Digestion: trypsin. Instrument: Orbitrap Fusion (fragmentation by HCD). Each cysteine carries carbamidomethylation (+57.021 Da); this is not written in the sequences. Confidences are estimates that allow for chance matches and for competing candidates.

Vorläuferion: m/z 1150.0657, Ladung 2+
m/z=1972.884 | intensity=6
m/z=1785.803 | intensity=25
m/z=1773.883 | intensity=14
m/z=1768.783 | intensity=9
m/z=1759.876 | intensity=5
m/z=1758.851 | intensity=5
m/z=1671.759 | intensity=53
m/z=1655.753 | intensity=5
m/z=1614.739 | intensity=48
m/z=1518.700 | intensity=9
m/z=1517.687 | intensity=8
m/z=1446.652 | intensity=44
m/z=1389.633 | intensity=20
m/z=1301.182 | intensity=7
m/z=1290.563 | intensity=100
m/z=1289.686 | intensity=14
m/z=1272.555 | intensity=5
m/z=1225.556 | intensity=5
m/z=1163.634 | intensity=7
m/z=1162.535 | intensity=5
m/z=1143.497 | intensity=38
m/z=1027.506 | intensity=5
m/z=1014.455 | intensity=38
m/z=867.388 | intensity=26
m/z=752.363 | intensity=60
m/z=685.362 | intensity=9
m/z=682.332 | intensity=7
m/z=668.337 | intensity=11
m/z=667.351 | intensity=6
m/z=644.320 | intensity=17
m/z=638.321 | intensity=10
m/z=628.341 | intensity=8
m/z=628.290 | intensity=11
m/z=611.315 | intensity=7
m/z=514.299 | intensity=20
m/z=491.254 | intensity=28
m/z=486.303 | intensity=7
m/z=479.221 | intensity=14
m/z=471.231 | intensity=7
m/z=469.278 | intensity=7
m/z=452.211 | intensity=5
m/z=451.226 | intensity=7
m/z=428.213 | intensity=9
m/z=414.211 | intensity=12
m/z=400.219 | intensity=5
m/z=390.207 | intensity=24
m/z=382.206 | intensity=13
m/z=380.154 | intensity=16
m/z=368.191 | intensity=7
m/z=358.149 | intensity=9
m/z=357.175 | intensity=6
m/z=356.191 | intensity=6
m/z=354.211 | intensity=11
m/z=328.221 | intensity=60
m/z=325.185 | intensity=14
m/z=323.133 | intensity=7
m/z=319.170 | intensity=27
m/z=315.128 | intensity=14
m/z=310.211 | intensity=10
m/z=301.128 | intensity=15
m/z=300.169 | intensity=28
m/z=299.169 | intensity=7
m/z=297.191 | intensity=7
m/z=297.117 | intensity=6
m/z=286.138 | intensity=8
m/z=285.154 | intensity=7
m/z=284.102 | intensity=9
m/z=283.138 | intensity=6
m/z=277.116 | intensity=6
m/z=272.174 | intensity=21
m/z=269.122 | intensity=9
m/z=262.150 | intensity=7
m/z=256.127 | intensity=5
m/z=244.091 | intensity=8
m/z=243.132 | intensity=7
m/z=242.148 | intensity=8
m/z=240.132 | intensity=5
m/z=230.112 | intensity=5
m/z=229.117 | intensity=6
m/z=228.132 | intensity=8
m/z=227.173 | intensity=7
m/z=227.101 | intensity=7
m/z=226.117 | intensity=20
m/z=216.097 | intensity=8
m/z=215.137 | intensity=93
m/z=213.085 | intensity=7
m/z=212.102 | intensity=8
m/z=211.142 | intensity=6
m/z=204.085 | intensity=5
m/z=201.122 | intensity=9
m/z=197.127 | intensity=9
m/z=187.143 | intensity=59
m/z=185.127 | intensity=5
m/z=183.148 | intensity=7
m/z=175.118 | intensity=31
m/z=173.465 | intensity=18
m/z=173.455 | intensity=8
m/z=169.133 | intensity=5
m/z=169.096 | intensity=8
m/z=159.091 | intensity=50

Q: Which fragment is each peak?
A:
- 159.091: imm. W
- 169.096: int. PA
- 175.118: y1
- 187.143: a2
- 197.127: b2-H2O
- 212.102: int. TAG-H2O
- 215.137: b2
- 216.097: int. AGS
- 226.117: int. GPA
- 227.173: int. IL
- 228.132: int. AGV
- 230.112: int. TAG
- 262.150: y2
- 269.122: int. NGP
- 272.174: int. LW-CO
- 277.116: int. FE
- 283.138: int. GPAG
- 300.169: int. LW
- 301.128: int. WN
- 310.211: b3-H2O
- 319.170: y3
- 325.185: int. PAGV
- 328.221: b3
- 358.149: int. WNG
- 390.207: y4
- 414.211: int. LWN
- 471.231: int. LWNG
- 486.303: a4
- 491.254: y5
- 514.299: b4
- 611.315: b5-NH3
- 628.341: b5
- 638.321: y6
- 667.351: b6-H2O
- 668.337: b6-NH3
- 685.362: b6
- 752.363: y7
- 867.388: y8
- 1014.455: y9
- 1143.497: y10
- 1272.555: y11-H2O
- 1290.563: y11
- 1389.633: y12
- 1446.652: y13
- 1517.687: y14
- 1518.700: y14 13C
- 1614.739: y15
- 1671.759: y16
- 1768.783: y17-NH3
- 1785.803: y17

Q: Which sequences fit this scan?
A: {"TILWNGPAGVFEFDNFTAGSR": "near certain"}

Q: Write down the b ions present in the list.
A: b2, b3, b4, b5 and b6.